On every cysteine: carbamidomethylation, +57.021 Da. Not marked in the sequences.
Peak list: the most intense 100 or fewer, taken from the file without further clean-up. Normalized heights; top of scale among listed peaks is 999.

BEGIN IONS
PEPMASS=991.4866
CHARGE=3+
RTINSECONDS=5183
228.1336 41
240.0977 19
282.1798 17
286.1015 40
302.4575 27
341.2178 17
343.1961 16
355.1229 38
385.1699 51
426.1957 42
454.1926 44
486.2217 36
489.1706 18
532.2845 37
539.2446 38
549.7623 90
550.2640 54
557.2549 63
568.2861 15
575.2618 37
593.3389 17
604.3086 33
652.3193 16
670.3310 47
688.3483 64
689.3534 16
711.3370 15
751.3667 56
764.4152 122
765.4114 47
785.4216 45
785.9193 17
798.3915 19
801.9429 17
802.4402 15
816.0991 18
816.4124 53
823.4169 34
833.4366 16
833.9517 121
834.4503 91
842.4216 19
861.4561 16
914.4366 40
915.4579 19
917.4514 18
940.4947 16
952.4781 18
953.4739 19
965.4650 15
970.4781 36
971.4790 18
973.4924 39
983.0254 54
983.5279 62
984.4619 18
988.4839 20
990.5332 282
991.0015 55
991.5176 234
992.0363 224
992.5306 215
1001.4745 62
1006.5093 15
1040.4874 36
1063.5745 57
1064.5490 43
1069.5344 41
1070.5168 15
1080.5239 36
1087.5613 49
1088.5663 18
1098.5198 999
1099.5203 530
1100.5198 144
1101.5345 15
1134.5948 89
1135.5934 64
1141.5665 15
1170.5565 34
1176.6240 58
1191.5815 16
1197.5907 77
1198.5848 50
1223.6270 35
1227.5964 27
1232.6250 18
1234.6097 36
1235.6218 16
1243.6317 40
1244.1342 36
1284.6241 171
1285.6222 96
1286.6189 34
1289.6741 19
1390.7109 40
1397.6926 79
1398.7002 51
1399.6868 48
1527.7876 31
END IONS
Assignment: DTSVTALQTAVNDCVISVPSYFTQAER
Assignment confidence: high
Mods: only the fixed ones
Precursor error: +4.9 ppm
Matched intensity: 52%
Backbone bonds with an ion: 14 of 26
Neutral mass: 2971.438 Da
Residues whose order the peaks leave open: D1-A6, N12-V15, T23-R27
Peak labels: 286.1015 b3-H2O, 343.1961 internal-LQT, 385.1699 b4-H2O, 486.2217 b5-H2O, 549.7623 y9 2+, 550.2640 y9 2+ isotope, 557.2549 b6-H2O, 575.2618 b6, 604.3086 y5, 670.3310 b7-H2O, 688.3483 b7, 689.3534 b7 isotope, 751.3667 y6, 798.3915 b8-H2O, 816.4124 b8, 914.4366 y7, 917.4514 b9, 970.4781 b10-H2O, 971.4790 b10-H2O isotope, 984.4619 y17-NH3 2+, 988.4839 b10, 1001.4745 y8, 1069.5344 b11-H2O, 1070.5168 b11-NH3, 1080.5239 y9-H2O, 1087.5613 b11, 1088.5663 b11 isotope, 1098.5198 y9, 1099.5203 y9 isotope, 1100.5198 y9 2nd isotope, 1197.5907 y10, 1198.5848 y10 isotope, 1284.6241 y11, 1285.6222 y11 isotope, 1286.6189 y11 2nd isotope, 1397.6926 y12, 1398.7002 y12 isotope

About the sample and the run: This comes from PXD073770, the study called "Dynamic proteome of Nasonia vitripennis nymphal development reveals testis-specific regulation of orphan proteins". The sample was prepared from Nasonia vitripennis. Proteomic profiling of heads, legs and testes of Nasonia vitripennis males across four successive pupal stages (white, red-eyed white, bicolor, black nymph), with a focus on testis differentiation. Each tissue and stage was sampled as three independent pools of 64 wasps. Proteins were subjected to digestion with trypsin. Recorded on Q Exactive HF.